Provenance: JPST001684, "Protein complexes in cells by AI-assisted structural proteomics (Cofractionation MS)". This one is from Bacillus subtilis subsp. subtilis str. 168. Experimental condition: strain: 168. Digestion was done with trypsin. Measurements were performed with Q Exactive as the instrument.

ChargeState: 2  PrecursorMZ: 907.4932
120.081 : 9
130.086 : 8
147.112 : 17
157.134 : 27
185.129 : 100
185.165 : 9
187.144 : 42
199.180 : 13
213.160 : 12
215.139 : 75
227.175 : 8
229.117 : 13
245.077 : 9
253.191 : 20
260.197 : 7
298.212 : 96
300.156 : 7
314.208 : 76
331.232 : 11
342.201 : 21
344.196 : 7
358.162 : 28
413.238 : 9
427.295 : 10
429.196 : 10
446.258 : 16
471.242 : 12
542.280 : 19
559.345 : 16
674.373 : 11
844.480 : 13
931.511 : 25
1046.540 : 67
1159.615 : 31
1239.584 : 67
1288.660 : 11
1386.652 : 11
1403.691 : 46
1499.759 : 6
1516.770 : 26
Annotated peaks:
  130.09 y1-NH3
  147.11 y1
  157.13 a2
  185.13 b2
  199.18 int IL-CO
  227.18 int IL
  229.12 int LD
  245.08 int DE
  260.20 y2
  298.21 b3
  300.16 int IDA
  314.21 y3-NH3
  331.23 y3
  342.20 int ILD
  358.16 int LDE
  413.24 int AILD
  446.26 y4
  471.24 int ILDE
  559.35 y5
  674.37 y6
  844.48 y8
  931.51 y9
  1046.54 y10
  1159.62 y11
  1288.66 y12
  1386.65 y13-NH3
  1403.69 y13
  1499.76 y14-NH3
  1516.77 y14
Candidate sequences:
#1 IAILDEIDSGLDIDALK, 0.99
Mods: none; Elemental formula: C80H136N18O29; Calculated mass: 1812.9721 Da; Precursor error: -0.1 ppm; Intensity explained: 72%; Cleavages seen: 14 of 16; Organism: Bacillus subtilis; Order not shown by the fragments: I1-A2, G10-L11